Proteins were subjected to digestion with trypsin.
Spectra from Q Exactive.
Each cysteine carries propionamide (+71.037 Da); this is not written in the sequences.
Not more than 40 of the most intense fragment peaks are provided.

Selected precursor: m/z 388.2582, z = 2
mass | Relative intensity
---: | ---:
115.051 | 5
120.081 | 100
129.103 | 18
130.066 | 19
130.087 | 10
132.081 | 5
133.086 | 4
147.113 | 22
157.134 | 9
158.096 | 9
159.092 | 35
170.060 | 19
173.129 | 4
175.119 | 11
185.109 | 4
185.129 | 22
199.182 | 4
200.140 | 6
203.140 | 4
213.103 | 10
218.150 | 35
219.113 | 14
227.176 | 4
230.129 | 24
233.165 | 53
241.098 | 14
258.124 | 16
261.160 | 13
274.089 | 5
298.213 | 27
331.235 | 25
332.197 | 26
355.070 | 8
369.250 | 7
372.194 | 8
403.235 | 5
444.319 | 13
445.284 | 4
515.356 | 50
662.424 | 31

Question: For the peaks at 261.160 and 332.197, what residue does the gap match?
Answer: Between the peaks lies a gap of 71.037, matching alanine (A), for which the residue mass is 71.037.

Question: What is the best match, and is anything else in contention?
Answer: LFALLAK
Certainty: 0.95

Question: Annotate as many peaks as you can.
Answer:
120.08: imm F
129.10: y_1-H2O+
130.09: y_1-NH3+
147.11: y_1+
157.13: int. AL-CO
185.13: int. AL
199.18: int. LL-CO
200.14: y_2-H2O+
218.15: y_2+
219.11: int. FA
227.18: int. LL
233.17: a_2+
261.16: b_2+
298.21: int. ALL
331.24: y_3+
332.20: b_3+
369.25: int. ALLA
444.32: y_4+
445.28: b_4+
515.36: y_5+
662.42: y_6+

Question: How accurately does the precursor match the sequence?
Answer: Error +1.9 ppm vs. calculated m/z 388.2575.

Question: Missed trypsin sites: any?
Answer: Count: 0.

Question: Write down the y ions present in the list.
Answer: y1, y2, y3, y4, y5 and y6.